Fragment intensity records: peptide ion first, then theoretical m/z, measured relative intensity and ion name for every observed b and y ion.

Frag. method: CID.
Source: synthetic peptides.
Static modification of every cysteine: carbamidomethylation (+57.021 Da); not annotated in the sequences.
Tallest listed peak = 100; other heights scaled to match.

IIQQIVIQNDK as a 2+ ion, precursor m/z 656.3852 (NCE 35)
227.175 8 b2
262.140 4 y2
355.234 16 b3
358.701 5 y6++
376.183 28 y3
415.243 1 y7++
483.293 19 b4
504.241 56 y4
543.301 65 y9++
596.377 59 b5
599.843 11 y10++
617.325 80 y5
695.445 51 b6
716.394 100 y6
808.529 45 b7
829.478 37 y7
936.588 21 b8
957.536 40 y8
1050.631 7 b9
1085.595 26 y9
1165.658 5 b10

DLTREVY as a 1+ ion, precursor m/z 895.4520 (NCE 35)
486.267 9 b4
566.293 3 y4
615.310 14 b5
667.341 5 y5
714.378 15 b6
780.425 100 y6

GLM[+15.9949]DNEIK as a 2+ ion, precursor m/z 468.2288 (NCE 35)
147.113 9 y1
171.113 18 b2
260.197 14 y2
318.148 7 b3
383.176 100 y6++
389.239 2 y3
433.175 6 b4
439.718 11 y7++
503.282 6 y4
547.218 2 b5
618.309 38 y5
676.261 8 b6
765.345 94 y6
789.345 12 b7

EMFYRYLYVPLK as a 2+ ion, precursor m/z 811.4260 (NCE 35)
357.250 45 y3
456.318 7 y4
583.771 3 b8++
607.850 1 y9++
619.381 6 y5
633.305 2 b9++
681.831 4 b10++
727.323 2 b5
732.465 1 y6
746.905 15 y11++
890.387 1 b6
895.529 2 y7
1003.471 7 b7
1166.534 15 b8
1265.602 100 b9
1361.762 1 y10
1475.739 10 b11

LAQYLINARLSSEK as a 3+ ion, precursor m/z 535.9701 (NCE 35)
185.128 9 b2
313.187 7 b3
395.725 2 y7++
452.746 17 y8++
476.250 4 b4
509.288 33 y9++
565.830 20 y10++
589.334 5 b5
647.362 71 y11++
702.419 16 b6
711.391 100 y12++
746.910 23 y13++

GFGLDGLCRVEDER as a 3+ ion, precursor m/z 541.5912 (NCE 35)
205.097 10 b2
262.119 8 b3
304.162 20 y2
375.203 6 b4
402.204 2 y6++
419.188 1 y3
482.219 8 y7++
488.737 2 b9++
490.230 6 b5
548.231 2 y4
567.272 29 y9++
624.786 42 y10++
647.299 2 y5
660.335 14 b7
681.328 15 y11++
709.838 100 y12++

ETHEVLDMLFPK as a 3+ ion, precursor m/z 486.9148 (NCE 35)
147.113 2 y1
244.166 22 y2
252.663 5 y4++
298.637 3 b5++
318.183 25 y5++
355.179 14 b6++
375.696 36 y6++
391.234 100 y3
412.693 19 b7++
432.238 14 y7++
478.213 27 b8++
497.199 2 b4
504.318 91 y4
534.755 16 b9++
596.267 13 b5
608.289 6 b10++
614.823 2 y10++
635.359 56 y5
665.347 1 y11++
709.352 11 b6
750.385 88 y6
824.378 9 b7
863.470 4 y7
955.419 6 b8

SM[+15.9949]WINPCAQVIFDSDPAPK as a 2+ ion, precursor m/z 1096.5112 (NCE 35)
412.255 16 y4
421.154 14 b3
527.282 4 y5
534.238 11 b4
614.314 8 y6
648.281 13 b5
729.341 11 y7
745.334 4 b6
772.874 3 y14++
829.896 7 y15++
876.410 30 y8
886.438 2 y16++
905.364 4 b7
976.402 8 b8
979.477 20 y17++
989.494 31 y9
1052.995 8 y18++
1088.562 12 y10
1104.460 2 b9
1203.529 12 b10
1216.621 12 y11
1287.658 10 y12
1316.613 12 b11
1447.689 7 y13
1463.681 10 b12
1544.741 100 y14
1578.708 5 b13
1658.784 44 y15
1665.740 1 b14
1771.868 4 y16
1780.767 12 b15
1948.857 4 b17

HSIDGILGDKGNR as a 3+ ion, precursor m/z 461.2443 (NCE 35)
175.119 2 y1
225.098 9 b2
237.643 8 y4++
295.156 2 y5++
323.667 13 y6++
346.183 17 y3
380.209 23 y7++
453.209 13 b4
454.727 4 b9++
465.262 8 y9++
474.278 11 y4
510.231 8 b5
522.775 6 y10++
579.317 32 y11++
589.305 8 y5
604.307 4 b12++
623.315 100 b6
646.327 30 y6
736.399 4 b7
759.411 11 y7
908.447 4 b9

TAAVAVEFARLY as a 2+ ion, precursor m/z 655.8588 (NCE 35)
244.129 3 b3
295.165 20 y2
343.198 6 b4
399.711 2 y6++
414.235 7 b5
449.245 1 y7++
451.266 24 y3
484.764 3 y8++
508.780 100 b10++
513.303 9 b6
522.303 11 y4
534.298 7 y9++
565.322 35 b11++
569.816 9 y10++
605.335 21 y11++
642.346 13 b7
669.372 12 y5
789.414 8 b8
798.414 20 y6
860.451 16 b9
897.483 13 y7
968.520 17 y8
1016.552 58 b10
1067.588 5 y9
1129.636 25 b11
1138.625 2 y10

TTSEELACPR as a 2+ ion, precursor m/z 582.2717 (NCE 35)
175.119 4 y1
203.103 9 b2
272.172 45 y2
308.665 2 y5++
373.187 2 y6++
419.177 6 b4
432.202 100 y3
481.224 21 y8++
503.239 68 y4
531.748 6 y9++
548.220 9 b5
616.324 34 y5
661.304 21 b6
732.341 38 b7
745.366 25 y6
874.409 23 y7
892.372 28 b8
961.441 55 y8

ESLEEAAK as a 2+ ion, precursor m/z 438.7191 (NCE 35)
147.113 20 y1
217.082 2 b2
218.150 29 y2
289.187 51 y3
330.166 21 b3
418.230 100 y4
547.272 48 y5
660.356 8 y6